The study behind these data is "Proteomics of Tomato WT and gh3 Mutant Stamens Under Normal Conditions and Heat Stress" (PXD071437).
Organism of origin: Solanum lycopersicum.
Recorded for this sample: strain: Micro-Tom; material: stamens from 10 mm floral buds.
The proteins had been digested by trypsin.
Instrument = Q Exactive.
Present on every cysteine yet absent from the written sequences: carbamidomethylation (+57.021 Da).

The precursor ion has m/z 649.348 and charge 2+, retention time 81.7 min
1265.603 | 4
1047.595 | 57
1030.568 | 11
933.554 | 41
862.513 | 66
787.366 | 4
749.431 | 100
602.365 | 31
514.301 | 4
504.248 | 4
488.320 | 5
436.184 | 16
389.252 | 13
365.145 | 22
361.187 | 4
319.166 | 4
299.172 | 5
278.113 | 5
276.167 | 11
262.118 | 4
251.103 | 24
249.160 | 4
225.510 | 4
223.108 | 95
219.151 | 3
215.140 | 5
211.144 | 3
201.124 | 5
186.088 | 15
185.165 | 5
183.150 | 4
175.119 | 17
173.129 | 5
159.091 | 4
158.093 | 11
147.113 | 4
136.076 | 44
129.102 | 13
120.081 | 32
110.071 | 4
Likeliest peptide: SYNALFNVITR [99%]
Protein: Pentatricopeptide repeat-containing protein-mitochondrial domain-containing protein (LOC101265514, A0A3Q7JU72)
Position in protein: 192-202
Taxon: Solanum lycopersicum
Measured neutral mass: 1296.681 Da
Residues the ladder does not order: S1-Y2
Peaks accounted for:
120.081 → immonium F
136.076 → immonium Y
158.093 → y1-NH3
175.119 → y1
186.088 → int NA
215.140 → int IT
223.108 → a2
251.103 → b2
262.118 → int FN
276.167 → y2
278.113 → int YN
299.172 → int NAL
361.187 → int FNV
365.145 → b3
389.252 → y3
436.184 → b4
488.320 → y4
602.365 → y5
749.431 → y6
862.513 → y7
933.554 → y8
1030.568 → y9-NH3
1047.595 → y9